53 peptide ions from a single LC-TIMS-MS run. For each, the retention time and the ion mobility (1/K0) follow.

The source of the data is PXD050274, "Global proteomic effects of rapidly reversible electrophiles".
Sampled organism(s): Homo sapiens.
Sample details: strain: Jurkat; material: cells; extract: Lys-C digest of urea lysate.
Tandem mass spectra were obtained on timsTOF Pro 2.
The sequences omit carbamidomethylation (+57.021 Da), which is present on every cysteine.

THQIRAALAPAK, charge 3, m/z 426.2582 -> 1/K0 0.849, RT 16.4 min
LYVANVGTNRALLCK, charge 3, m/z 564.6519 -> 1/K0 0.867, RT 28.7 min
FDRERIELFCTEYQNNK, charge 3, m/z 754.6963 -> 1/K0 0.919, RT 30.2 min
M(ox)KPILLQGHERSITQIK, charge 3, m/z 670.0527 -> 1/K0 0.981, RT 23.3 min
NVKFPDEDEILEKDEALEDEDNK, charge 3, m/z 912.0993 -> 1/K0 0.989, RT 33.0 min
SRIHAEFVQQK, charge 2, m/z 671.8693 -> 1/K0 0.982, RT 17.6 min
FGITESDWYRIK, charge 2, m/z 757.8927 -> 1/K0 1.064, RT 35.3 min
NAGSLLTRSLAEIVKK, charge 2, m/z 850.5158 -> 1/K0 1.147, RT 35.6 min
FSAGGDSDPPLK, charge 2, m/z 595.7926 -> 1/K0 0.912, RT 23.0 min
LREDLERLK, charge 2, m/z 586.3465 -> 1/K0 0.926, RT 20.1 min
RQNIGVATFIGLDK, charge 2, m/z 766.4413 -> 1/K0 1.034, RT 34.8 min
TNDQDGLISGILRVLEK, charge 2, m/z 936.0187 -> 1/K0 1.150, RT 50.1 min
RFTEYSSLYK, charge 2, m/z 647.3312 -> 1/K0 0.946, RT 25.0 min
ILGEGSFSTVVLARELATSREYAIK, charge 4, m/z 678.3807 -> 1/K0 0.935, RT 41.4 min
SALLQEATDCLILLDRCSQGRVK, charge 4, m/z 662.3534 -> 1/K0 0.886, RT 42.2 min
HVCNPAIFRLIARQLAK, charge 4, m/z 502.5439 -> 1/K0 0.793, RT 35.3 min
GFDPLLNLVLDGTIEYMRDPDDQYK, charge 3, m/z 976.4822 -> 1/K0 1.029, RT 55.5 min
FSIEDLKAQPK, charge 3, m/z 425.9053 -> 1/K0 0.799, RT 29.1 min
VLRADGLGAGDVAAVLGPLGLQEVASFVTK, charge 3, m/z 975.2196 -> 1/K0 1.067, RT 54.6 min
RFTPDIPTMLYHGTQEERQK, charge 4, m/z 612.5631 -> 1/K0 0.886, RT 30.6 min
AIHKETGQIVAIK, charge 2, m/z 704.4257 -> 1/K0 1.004, RT 19.3 min
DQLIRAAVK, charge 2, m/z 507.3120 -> 1/K0 0.862, RT 21.5 min
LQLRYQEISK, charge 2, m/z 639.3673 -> 1/K0 0.980, RT 24.8 min
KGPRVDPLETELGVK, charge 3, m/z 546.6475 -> 1/K0 0.818, RT 27.9 min
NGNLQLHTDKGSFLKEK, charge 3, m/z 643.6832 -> 1/K0 0.917, RT 33.1 min
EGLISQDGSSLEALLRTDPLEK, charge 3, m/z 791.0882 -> 1/K0 1.029, RT 44.5 min
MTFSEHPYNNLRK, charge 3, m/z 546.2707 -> 1/K0 0.796, RT 22.3 min
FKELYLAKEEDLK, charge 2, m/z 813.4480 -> 1/K0 1.106, RT 26.8 min
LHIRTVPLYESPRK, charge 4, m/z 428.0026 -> 1/K0 0.767, RT 23.3 min
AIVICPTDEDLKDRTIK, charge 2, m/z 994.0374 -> 1/K0 1.169, RT 27.6 min
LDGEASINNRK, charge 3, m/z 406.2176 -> 1/K0 0.753, RT 15.5 min
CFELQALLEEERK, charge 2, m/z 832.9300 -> 1/K0 1.097, RT 38.0 min
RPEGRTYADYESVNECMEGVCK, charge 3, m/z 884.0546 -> 1/K0 0.953, RT 25.7 min
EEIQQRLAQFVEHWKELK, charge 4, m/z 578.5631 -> 1/K0 0.801, RT 41.7 min
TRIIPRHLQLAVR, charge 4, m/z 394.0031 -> 1/K0 0.771, RT 23.7 min
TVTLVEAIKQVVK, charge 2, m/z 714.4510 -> 1/K0 1.060, RT 40.0 min
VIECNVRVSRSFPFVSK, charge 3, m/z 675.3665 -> 1/K0 0.949, RT 30.8 min
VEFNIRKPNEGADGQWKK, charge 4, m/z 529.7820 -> 1/K0 0.824, RT 23.3 min
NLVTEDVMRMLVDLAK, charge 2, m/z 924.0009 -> 1/K0 1.206, RT 54.8 min
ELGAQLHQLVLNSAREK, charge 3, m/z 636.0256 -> 1/K0 0.915, RT 31.2 min
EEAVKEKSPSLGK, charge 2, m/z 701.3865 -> 1/K0 0.976, RT 15.0 min
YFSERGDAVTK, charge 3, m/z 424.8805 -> 1/K0 0.748, RT 18.2 min
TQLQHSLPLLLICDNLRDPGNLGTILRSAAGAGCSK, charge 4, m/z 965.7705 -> 1/K0 1.165, RT 46.5 min
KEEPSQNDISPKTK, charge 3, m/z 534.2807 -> 1/K0 0.731, RT 13.9 min
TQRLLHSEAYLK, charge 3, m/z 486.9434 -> 1/K0 0.847, RT 21.2 min
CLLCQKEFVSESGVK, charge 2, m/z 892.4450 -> 1/K0 1.116, RT 28.2 min
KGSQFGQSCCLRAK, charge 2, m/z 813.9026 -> 1/K0 1.022, RT 16.5 min
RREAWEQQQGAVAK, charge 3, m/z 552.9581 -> 1/K0 0.840, RT 16.5 min
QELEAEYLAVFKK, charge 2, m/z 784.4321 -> 1/K0 1.054, RT 35.9 min
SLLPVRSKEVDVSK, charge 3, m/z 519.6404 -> 1/K0 0.820, RT 23.2 min
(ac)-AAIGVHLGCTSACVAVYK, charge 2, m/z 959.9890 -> 1/K0 1.194, RT 36.4 min
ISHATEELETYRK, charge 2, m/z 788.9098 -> 1/K0 1.047, RT 19.0 min
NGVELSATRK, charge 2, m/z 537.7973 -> 1/K0 0.877, RT 16.5 min